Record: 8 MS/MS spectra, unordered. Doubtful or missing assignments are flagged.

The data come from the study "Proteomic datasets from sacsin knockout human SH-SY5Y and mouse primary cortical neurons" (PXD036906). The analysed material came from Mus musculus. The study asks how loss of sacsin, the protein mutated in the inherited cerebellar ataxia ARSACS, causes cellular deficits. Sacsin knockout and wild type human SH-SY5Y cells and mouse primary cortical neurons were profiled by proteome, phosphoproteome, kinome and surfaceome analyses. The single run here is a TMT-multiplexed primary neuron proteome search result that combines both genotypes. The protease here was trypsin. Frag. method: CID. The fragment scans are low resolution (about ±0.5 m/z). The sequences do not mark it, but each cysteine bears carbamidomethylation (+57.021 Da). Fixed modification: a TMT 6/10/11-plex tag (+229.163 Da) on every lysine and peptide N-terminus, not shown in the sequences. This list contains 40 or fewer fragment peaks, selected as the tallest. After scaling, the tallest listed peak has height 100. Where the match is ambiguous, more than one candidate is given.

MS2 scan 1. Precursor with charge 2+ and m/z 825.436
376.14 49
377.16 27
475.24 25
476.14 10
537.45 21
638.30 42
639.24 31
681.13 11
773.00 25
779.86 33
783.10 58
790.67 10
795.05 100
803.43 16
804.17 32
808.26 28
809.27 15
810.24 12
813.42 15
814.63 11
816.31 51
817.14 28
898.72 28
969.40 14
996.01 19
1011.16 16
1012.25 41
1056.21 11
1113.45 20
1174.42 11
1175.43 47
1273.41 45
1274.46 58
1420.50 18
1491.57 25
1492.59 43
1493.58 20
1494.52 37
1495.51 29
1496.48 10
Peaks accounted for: y1+ 376.14, y2+ 475.24, y2+ 13C 476.14, b2+ 537.45, y3+ 638.30, b4+ 681.13, y5+ 808.26, y5+ 13C 809.27, precursor-H2O++ 816.31, b7+ 1011.16, b8+ 1174.42, b9+ 1273.41
Peptide matches: {"FCGSCGIYVK via the M+1 peak": "almost certain, 99%"}

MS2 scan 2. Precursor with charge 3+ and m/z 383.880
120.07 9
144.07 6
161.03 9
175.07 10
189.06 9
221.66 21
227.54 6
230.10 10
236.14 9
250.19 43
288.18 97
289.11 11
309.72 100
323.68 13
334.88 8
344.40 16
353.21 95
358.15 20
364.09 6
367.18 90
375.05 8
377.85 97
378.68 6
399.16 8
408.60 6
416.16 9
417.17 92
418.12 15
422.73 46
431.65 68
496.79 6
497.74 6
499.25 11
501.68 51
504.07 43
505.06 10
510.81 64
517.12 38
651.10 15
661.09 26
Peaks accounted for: y1+ 175.07, y2+ 288.18, y5++ 323.68, y3-NH3+ 358.15, y3+ 375.05, precursor-H2O+++ 377.85, y7++ or b6++ 431.65
Peptide matches: {"GSERDSIR via the M+1 peak": "about even, 60%", "none of these": "about even, 40%"}

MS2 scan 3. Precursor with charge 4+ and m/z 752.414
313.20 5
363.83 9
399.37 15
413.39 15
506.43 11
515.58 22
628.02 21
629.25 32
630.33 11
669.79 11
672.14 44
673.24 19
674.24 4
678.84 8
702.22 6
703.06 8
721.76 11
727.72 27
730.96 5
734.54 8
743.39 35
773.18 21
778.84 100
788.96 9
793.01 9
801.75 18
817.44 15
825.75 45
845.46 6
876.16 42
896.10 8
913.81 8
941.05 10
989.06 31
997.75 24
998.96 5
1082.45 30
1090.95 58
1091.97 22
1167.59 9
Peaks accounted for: b5++ 363.83, b7++ or y7-H2O++ 506.43, b3+ or y7++ 515.58, b4+ or y9++ 629.25, y6+ 672.14, y6+ 13C 673.24, y16+++ 727.72, b12++ 801.75, y12++ 825.75, y13++ 876.16, y15++ 997.75, y16++ 1090.95, b16++ 1167.59
Peptide matches: {"ATLNPVWNETFVFNLKPGDVER via the M+2 peak": "more likely than not, 80%", "ATLNPVWN(+0.98)ETFVFNLKPGDVER via the M+1 peak": "less likely, 5%", "none of these": "less likely, 15%"}
The extra dalton could be deamidation or an isotope peak.

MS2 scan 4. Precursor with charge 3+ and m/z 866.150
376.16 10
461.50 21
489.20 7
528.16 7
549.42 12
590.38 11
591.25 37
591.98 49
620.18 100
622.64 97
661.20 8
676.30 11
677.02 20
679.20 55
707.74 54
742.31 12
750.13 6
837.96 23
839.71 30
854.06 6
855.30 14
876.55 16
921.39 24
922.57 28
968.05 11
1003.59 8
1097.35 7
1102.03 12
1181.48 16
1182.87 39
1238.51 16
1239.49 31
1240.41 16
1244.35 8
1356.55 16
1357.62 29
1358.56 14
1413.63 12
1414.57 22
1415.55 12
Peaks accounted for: y1+ 376.16, y2+ 489.20, y3+ 590.38, y8++ 591.25, y9++ 620.18, b9++ 622.64, y4+ 661.20, y10++ 676.30, b10++ 679.20, b11++ 707.74, y11++ 750.13, b13++ 837.96, y6+ 921.39, b15++ 968.05, b16++ 1003.59, b8+ 1097.35, y8+ 1181.48, y9+ 1238.51, b9+ 1244.35, b10+ 1357.62, b10+ 13C 1358.56, b11+ 1414.57, b11+ 13C 1415.55
Peptide matches: {"AN(+0.98)LPDLDQFLGPYPYATLK via the M+1 peak": "more likely than not, 65%", "ANLPDLDQ(+0.98)FLGPYPYATLK via the M+1 peak": "less likely, 15%", "ANLPDLDQFLGPYPYATLK via the M+2 peak": "less likely, 10%"}
The extra dalton could be deamidation or an isotope peak.

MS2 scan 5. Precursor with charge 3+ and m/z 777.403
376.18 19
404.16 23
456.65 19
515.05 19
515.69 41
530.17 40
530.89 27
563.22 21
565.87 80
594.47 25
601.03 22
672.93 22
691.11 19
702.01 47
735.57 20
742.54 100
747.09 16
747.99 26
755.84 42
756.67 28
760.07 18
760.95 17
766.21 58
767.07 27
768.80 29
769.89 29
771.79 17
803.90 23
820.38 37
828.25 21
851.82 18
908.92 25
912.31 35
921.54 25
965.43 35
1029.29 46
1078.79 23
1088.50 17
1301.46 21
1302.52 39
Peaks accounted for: b6++ 456.65, y8++ 515.05, b7++ 530.17, y4+ 563.22, b8++ 565.87, b9++ 594.47, y10++ 601.03, y5+ 691.11, b4+ 702.01, y13++ 766.21, b13++ 820.38, b6+ 912.31, y8+ 1029.29, b17++ 1078.79, b10+ 1301.46
Peptide matches: {"MLNNPLFAGNPQLQEQMR": "highly likely, 90%"}

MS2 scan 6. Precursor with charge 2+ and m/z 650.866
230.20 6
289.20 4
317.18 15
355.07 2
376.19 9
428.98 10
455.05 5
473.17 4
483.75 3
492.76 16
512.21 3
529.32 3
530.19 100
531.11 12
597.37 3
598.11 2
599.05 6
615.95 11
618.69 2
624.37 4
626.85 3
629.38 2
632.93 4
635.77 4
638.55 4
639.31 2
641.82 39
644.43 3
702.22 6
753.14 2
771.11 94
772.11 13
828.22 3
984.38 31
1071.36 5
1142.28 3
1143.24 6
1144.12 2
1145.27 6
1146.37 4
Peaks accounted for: a1+ 289.20, b1+ 317.18, y1+ 376.19, y2+ 473.17, y8++ 492.76, y3-H2O+ 512.21, y3+ 530.19, y3+ 13C 531.11, b4+ 599.05, precursor-H2O++ 641.82, y5+ 702.22, b6-H2O+ 753.14, b6+ 771.11, b6+ 13C 772.11, b7+ 828.22, y8+ 984.38
Peptide matches: {"SPGQGN(+0.98)GPK": "almost certain, 98%"}

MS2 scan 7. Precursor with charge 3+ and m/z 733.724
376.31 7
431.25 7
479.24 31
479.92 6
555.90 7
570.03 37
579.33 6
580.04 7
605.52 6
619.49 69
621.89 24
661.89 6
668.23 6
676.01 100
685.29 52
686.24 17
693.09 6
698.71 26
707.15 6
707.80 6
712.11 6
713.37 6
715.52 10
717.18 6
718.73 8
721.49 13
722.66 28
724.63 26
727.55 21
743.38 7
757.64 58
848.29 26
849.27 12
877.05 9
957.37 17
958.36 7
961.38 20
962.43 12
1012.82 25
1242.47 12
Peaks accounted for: b5++ 431.25, b8++ 570.03, b9++ 619.49, y6-NH3+ 668.23, b10++ 676.01, y6+ 685.29, y6+ 13C 686.24, precursor-H2O+++ 727.55, b11++ 757.64, y7+ 848.29, y7+ 13C 849.27, b7-H2O+ 957.37, y8+ 961.38, y8+ 13C 962.43, b16++ 1012.82
Peptide matches: {"RFQAEGGYVLYPQIGDR via the M+1 peak": "highly likely, 90%"}

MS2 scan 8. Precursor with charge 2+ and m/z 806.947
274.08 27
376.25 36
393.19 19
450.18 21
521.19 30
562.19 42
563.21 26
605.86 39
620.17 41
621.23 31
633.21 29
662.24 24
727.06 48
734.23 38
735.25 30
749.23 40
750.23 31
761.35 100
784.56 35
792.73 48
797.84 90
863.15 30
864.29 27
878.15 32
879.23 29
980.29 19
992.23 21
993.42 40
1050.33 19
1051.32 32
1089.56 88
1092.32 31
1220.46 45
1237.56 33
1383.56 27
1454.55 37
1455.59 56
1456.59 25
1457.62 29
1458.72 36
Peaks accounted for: y1+ 376.25, b1+ 393.19, b2+ 450.18, b3+ 521.19, y2+ 562.19, b4+ 620.17, y3+ 633.21, y4+ 734.23, b5+ 749.23, y5+ 863.15, b6+ 878.15, y6+ 992.23, b8+ 1050.33
Peptide matches: {"YGAVEETAWK via the M+1 peak": "almost certain, 99%"}